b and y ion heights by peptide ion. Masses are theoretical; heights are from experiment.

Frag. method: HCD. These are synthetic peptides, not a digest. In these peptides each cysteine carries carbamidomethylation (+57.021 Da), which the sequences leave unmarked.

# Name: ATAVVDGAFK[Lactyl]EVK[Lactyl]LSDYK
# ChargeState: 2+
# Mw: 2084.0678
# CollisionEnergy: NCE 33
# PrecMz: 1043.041
#Product m/z|RelativeIntensity|annotation
147.113|174|y1
173.092|244|b2
244.129|686|b3
310.176|529|y2
343.198|999|b4
425.203|202|y3
442.266|115|b5
512.235|635|y4
557.293|35|b6
614.314|63|b7
625.319|627|y5
685.352|61|b8
825.435|812|y6
924.504|477|y7
1053.546|720|y8
1253.662|600|y9
1260.647|44|b12
1400.731|789|y10
1471.768|213|y11
1528.789|577|y12
1643.816|888|y13
1742.885|408|y14
1841.953|44|y15

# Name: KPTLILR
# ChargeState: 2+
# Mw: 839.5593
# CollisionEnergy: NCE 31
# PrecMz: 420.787
#Product m/z|RelativeIntensity|annotation
175.119|960|y1
226.155|162|b2
257.689|3|y4²⁺
288.203|66|y2
327.203|32|b3
356.739|303|y6²⁺
401.287|28|y3
440.287|26|b4
514.371|135|y4
553.371|33|b5
615.419|319|y5
666.455|3|b6
712.472|999|y6

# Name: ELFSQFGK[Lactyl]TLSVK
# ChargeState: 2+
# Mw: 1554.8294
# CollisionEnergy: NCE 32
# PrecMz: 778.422
#Product m/z|RelativeIntensity|annotation
147.113|495|y1
243.134|999|b2
246.181|141|y2
333.213|378|y3
374.234|19|y6²⁺
390.202|183|b3
402.745|4|y7²⁺
446.297|205|y4
476.279|14|y8²⁺
477.234|71|b4
540.308|42|y9²⁺
547.345|404|y5
583.824|41|y10²⁺
605.293|63|b5
747.461|93|y6
752.361|29|b6
804.483|824|y7
951.551|904|y8
1009.499|10|b8
1079.609|240|y9
1110.547|12|b9
1166.642|538|y10
1223.631|10|b10
1313.710|199|y11

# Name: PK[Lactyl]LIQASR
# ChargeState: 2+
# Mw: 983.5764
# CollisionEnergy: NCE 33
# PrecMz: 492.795
#Product m/z|RelativeIntensity|annotation
175.119|226|y1
262.151|26|y2
298.176|433|b2
333.188|72|y3
411.260|168|b3
444.269|18|y7²⁺
461.247|226|y4
524.344|50|b4
574.331|410|y5
687.415|999|y6
887.531|547|y7

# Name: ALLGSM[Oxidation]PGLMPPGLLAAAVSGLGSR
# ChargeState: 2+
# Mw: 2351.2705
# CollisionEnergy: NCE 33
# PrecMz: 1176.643
#Product m/z|RelativeIntensity|annotation
175.119|33|y1
185.128|43|b2
262.151|15|y2
319.172|37|y3
355.234|16|b4
442.266|52|b5
489.278|49|y5
576.310|83|y6
675.378|44|y7
683.396|226|y15²⁺
746.416|56|y8
817.453|71|y9
888.490|54|y10
1001.574|74|y11
1114.658|19|y12
1171.679|43|y13
1268.732|131|y14
1365.785|999|y15
1496.825|89|y16
1666.931|26|y18
1763.984|97|y19

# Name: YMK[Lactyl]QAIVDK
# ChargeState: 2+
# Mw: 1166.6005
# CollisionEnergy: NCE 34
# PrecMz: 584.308
#Product m/z|RelativeIntensity|annotation
147.113|616|y1
262.140|447|y2
295.111|102|b2
361.208|381|y3
437.256|117|y7²⁺
474.292|260|y4
495.227|208|b3
502.776|139|y8²⁺
545.329|441|y5
673.388|624|y6
694.323|76|b5
873.504|999|y7
906.475|52|b7
1004.544|408|y8

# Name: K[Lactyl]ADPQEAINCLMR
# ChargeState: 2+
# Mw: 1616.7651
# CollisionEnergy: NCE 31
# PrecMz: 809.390
#Product m/z|RelativeIntensity|annotation
175.119|999|y1
272.160|525|b2
306.159|51|y2
387.187|355|b3
484.240|16|b4
503.744|9|y8²⁺
567.773|58|y9²⁺
612.299|20|b5
693.317|75|y5
741.341|92|b6
925.463|11|b8

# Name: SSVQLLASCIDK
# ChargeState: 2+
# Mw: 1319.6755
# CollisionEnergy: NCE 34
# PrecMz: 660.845
#Product m/z|RelativeIntensity|annotation
147.113|154|y1
175.071|176|b2
262.140|234|y2
274.140|107|b3
375.224|149|y3
402.198|197|b4
403.707|10|y7²⁺
515.282|233|b5
535.254|219|y4
622.286|572|y5
628.366|11|b6
693.324|868|y6
699.404|15|b7
786.436|9|b8
806.408|999|y7
919.492|783|y8
1047.550|329|y9
1146.619|67|y10

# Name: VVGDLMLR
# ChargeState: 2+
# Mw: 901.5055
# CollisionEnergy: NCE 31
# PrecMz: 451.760
#Product m/z|RelativeIntensity|annotation
175.119|410|y1
199.144|160|b2
256.166|21|b3
288.203|33|y2
371.193|34|b4
419.243|190|y3
532.328|233|y4
615.317|12|b6
647.354|48|y5
704.376|999|y6
803.444|141|y7

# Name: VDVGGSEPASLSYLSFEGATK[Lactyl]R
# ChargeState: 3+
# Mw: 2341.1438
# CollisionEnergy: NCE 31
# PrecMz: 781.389
#Product m/z|RelativeIntensity|annotation
175.119|323|y1
215.103|149|b2
274.164|57|y4²⁺
314.171|86|b3
371.193|7|b4
375.235|23|y2
428.214|24|b5
476.283|129|y3
484.246|64|y8²⁺
540.788|19|y9²⁺
547.320|140|y4
604.341|999|y5
644.289|115|b7
733.384|462|y6
801.412|9|y14²⁺
812.378|51|b9
849.938|129|y15²⁺
880.452|328|y7
899.411|36|b10
967.484|700|y8
1012.495|47|b11
1014.997|18|y19²⁺
1080.568|112|y9
1099.527|50|b12
1243.632|64|y10
1375.674|30|b14
1698.870|10|y15

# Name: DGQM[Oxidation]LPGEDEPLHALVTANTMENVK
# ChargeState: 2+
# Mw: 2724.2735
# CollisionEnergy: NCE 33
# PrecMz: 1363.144
#Product m/z|RelativeIntensity|annotation
147.113|529|y1
301.114|999|b3
360.224|300|y3
448.150|922|b4
489.267|254|y4
1219.635|260|y11

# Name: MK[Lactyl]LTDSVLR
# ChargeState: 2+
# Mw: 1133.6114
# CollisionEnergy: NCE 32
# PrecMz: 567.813
#Product m/z|RelativeIntensity|annotation
175.119|142|y1
288.203|42|y2
331.165|11|b5²⁺
332.164|407|b2
387.271|16|y3
402.235|9|y7²⁺
445.248|92|b3
474.303|160|y4
502.293|62|y8²⁺
546.296|11|b4
589.330|139|y5
661.323|5|b5
690.378|490|y6
748.355|7|b6
803.462|999|y7
847.423|7|b7
1003.578|125|y8

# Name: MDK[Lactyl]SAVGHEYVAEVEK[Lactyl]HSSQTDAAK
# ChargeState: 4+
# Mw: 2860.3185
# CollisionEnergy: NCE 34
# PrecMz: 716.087
#Product m/z|RelativeIntensity|annotation
147.113|999|y1
218.150|465|y2
247.075|293|b2
289.187|309|y3
343.155|137|b9³⁺
447.191|500|b3
458.228|101|y12³⁺
472.725|271|y9²⁺
514.229|229|b9²⁺
572.783|294|y10²⁺
633.320|202|y6
686.839|224|y12²⁺
720.006|210|y19³⁺
720.352|511|y7
753.029|148|y20³⁺
776.708|179|y21³⁺
786.879|177|y14²⁺
805.719|303|y22³⁺
807.384|699|y8
836.413|264|y15²⁺
898.409|114|b8
910.767|155|y24³⁺
917.945|214|y16²⁺
944.443|635|y9
982.466|256|y17²⁺
1027.451|209|b9
1079.506|245|y19²⁺
1144.559|167|y10
1273.602|206|y11

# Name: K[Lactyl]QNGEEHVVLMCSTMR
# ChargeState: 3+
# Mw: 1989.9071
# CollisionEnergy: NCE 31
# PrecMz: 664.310
#Product m/z|RelativeIntensity|annotation
175.119|636|y1
329.182|569|b2
407.207|107|y3
443.225|99|b3
448.199|999|b7²⁺
449.701|174|y7²⁺
494.239|201|y4
497.733|967|b8²⁺
547.267|134|b9²⁺
603.809|110|b10²⁺
629.289|72|b5
669.330|32|b11²⁺
681.820|140|y11²⁺
758.332|21|b6
895.390|355|b7
895.903|166|y15²⁺
994.459|98|b8
1093.527|9|b9